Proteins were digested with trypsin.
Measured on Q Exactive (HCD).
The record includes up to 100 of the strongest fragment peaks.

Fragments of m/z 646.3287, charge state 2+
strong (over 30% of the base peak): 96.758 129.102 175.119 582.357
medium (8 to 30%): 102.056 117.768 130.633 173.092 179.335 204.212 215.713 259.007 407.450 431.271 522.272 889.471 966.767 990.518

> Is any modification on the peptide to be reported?
No, there is none to report.

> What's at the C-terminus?
The residue is arginine (R).

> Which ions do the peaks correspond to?
y1 = 175.119; y3 = 431.271; y7 = 889.471; y8 = 990.518; b2 = 173.092; imm(E) = 102.056

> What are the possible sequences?
ATETEESLQKR
Posterior probability: 99%